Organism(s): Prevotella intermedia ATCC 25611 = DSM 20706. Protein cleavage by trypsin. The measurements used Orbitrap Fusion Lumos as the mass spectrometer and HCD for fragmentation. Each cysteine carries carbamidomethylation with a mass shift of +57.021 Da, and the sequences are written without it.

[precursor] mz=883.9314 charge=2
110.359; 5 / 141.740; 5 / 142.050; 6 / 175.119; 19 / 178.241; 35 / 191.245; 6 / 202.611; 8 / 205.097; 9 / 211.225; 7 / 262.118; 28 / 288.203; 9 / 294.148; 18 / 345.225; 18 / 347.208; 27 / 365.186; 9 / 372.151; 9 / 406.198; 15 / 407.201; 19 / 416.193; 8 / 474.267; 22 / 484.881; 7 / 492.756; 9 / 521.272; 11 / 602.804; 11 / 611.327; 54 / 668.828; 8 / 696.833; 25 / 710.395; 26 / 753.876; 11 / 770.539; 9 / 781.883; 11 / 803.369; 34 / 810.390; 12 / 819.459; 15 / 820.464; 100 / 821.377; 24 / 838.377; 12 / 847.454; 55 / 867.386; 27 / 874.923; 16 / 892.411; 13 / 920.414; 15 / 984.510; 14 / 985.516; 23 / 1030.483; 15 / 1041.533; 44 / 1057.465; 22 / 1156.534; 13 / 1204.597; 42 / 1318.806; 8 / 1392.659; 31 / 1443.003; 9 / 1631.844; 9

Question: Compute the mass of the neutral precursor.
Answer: 1765.848 Da. Working: subtract the proton mass 1.00728 from the m/z, then multiply by 2.

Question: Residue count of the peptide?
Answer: Length: 16 residues.

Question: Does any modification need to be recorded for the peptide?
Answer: None to report.

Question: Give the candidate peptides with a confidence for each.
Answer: FGGIGMYGHHVHEAVR
Certainty: 99%

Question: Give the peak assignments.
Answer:
* 847.454 = y7+
* 611.327 = y5+
* 1041.533 = y9+
* 1204.597 = y10+
* 1392.659 = y12+
* 262.118 = b3+
* 710.395 = y6+
* 696.833 = y12++
* 1057.465 = b10+
* 474.267 = y4+
* 175.119 = y1+
* 345.225 = y3+
* 874.923 = precursor-H2O++
* 920.414 = b9+
* 984.510 = y8+
* 1156.534 = b11+
* 892.411 = a9+
* 810.390 = y15++
* 781.883 = y14++
* 602.804 = y10++
* 521.272 = y9++
* 205.097 = b2+
* 492.756 = y8++

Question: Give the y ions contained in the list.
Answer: y1, y3, y4, y5, y6, y7, y8, y9, y10, y12, y14 and y15.